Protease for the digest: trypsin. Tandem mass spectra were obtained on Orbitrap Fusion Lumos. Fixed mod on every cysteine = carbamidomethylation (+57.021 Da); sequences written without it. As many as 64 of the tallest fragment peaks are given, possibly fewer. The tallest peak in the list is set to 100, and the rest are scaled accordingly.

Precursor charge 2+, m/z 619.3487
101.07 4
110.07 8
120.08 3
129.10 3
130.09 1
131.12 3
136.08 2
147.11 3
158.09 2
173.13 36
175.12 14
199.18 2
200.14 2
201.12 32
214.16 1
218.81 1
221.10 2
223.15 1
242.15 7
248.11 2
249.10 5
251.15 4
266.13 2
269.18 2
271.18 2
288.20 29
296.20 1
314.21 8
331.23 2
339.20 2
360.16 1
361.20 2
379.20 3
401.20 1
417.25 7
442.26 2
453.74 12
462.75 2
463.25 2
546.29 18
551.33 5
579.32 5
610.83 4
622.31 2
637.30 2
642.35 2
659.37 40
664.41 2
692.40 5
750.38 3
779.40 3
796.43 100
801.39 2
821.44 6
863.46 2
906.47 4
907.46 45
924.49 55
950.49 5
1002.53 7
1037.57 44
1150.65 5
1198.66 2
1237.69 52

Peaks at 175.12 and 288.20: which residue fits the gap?
The spacing of 113.08 matches leucine or isoleucine (L/I), whose residue mass is 113.08.

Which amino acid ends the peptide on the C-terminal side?
The residue is arginine (R).

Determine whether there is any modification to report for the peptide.
Modifications to report: none.

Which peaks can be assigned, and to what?
175.12 → y1
288.20 → y2
417.25 → y3
546.29 → y4
659.37 → y5
796.43 → y6
924.49 → y7
462.75 → y7^2
1037.57 → y8
1150.65 → y9
201.12 → b2
314.21 → b3
442.26 → b4
579.32 → b5
692.40 → b6
950.49 → b8
158.09 → y1-NH3
271.18 → y2-NH3
642.35 → y5-NH3
779.40 → y6-NH3
906.47 → y7-H2O
907.46 → y7-NH3
453.74 → y7-H2O^2
296.20 → b3-H2O
173.13 → a2
551.33 → a5
610.83 → p-NH3^2
1237.69 → p
214.16 → internal IQ-CO
223.15 → internal HL-CO
242.15 → internal IQ
251.15 → internal HL
266.13 → internal QH
379.20 → internal IQH
101.07 → Q immonium
110.07 → H immonium
463.25 → y7^2+i

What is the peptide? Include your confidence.
SLIQHLEEIR
Confidence: 99%

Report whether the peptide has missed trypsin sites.
Zero.

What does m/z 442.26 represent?
m/z 442.26 corresponds to b4, i.e. the first 4 residues (SLIQ), charge 1+.